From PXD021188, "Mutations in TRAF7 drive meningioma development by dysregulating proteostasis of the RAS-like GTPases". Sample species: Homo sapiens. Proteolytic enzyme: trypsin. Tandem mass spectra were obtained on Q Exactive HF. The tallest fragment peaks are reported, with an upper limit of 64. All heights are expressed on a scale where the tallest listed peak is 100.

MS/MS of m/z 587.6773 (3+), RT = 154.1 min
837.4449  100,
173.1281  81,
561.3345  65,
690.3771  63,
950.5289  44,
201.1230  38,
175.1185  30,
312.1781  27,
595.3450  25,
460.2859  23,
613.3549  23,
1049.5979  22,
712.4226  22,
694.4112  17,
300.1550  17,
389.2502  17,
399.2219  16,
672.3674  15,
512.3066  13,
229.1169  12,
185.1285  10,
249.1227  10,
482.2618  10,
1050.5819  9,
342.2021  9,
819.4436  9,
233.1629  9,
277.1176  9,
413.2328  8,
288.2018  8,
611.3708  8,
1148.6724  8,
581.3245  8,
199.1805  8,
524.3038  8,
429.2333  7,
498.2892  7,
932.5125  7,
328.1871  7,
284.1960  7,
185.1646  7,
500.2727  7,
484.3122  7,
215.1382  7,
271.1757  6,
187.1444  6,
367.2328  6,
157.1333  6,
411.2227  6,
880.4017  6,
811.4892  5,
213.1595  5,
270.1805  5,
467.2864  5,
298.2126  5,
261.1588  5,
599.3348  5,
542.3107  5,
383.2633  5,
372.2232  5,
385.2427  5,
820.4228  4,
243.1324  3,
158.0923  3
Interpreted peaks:
* 175.1185 = y1 +R
* 288.2018 = y2 +L
* 389.2502 = y3 +T
* 460.2859 = y4 +A
* 561.3345 = y5 +T
* 690.3771 = y6 +E
* 837.4449 = y7 +F
* 950.5289 = y8 +L
* 1049.5979 = y9 +V
* 1148.6724 = y10 +V
* 201.1230 = b2 +TV
* 429.2333 = b4 +LD
* 613.3549 = b6 +LA
* 712.4226 = b7 +V
* 811.4892 = b8 +V
* 158.0923 = y1-NH3
* 271.1757 = y2-NH3
* 372.2232 = y3-NH3
* 672.3674 = y6-H2O
* 820.4228 = y7-NH3
* 932.5125 = y8-H2O
* 411.2227 = b4-H2O
* 524.3038 = b5-H2O
* 595.3450 = b6-H2O
* 694.4112 = b7-H2O
* 173.1281 = a2
* 157.1333 = int(LA-CO)
* 185.1285 = int(LA)
* 185.1646 = int(VL-CO)
* 187.1444 = int(TL-CO)
* 213.1595 = int(VL)
* 215.1382 = int(TL)
* 229.1169 = int(LD)
* 233.1629 = int(LF-CO)
* 249.1227 = int(FE-CO)
* 261.1588 = int(LF)
* 270.1805 = int(AVV)
* 277.1176 = int(FE)
* 284.1960 = int(LAV)
* 300.1550 = int(DLA)
* 328.1871 = int(VLD)
* 342.2021 = int(LDL)
* 383.2633 = int(LAVV)
* 399.2219 = int(DLAV)
Candidate sequences:
1) TVLDLAVVLFETATLR, probability 99%
Mods: none | Bonds covered: 12 of 15 | Protein's organism: Homo sapiens | Residues whose order the peaks leave open: T1-V2, L3-D4, L5-A6